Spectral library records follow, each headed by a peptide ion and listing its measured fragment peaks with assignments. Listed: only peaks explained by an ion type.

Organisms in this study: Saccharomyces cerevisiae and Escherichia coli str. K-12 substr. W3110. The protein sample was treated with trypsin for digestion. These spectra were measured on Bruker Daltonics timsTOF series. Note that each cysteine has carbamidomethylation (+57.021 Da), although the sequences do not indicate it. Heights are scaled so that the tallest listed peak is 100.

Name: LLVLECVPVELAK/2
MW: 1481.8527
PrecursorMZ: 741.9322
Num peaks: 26
199.1824 14 a2
227.1751 19 b2
243.1341 8 int LE
326.1730 3 int PVE
326.2459 27 b3
331.2375 4 y3
342.2043 7 int VLE
411.3295 4 a4
439.3280 9 b4
455.2826 6 int LVLE
510.2932 8 int PVELA
579.3140 24 y10^2
656.3981 96 y6
685.3864 6 y12^2
728.4004 13 b6
755.4653 41 y7
799.4761 4 a7
827.4715 5 b7
915.4963 68 y8
1026.5364 7 y9-H2O
1027.5162 6 y9-NH3
1044.5377 100 y9
1139.6123 5 y10-H2O
1152.6339 3 b10
1157.6187 73 y10
1256.6849 30 y11
Match confidence: almost certain, 99%

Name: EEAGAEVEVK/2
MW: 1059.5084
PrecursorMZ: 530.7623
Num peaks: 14
241.0837 15 b2-H2O
246.1779 11 y2
259.0912 8 b2
329.1457 10 int EAGA
357.2155 12 y3-H2O
369.1417 19 b4-H2O
375.2220 20 y3
474.2901 19 y4
585.3260 10 y5-H2O
603.3356 24 y5
668.2852 6 b7-H2O
674.3681 7 y6
731.3919 100 y7
802.4344 65 y8
Match confidence: almost certain, 99%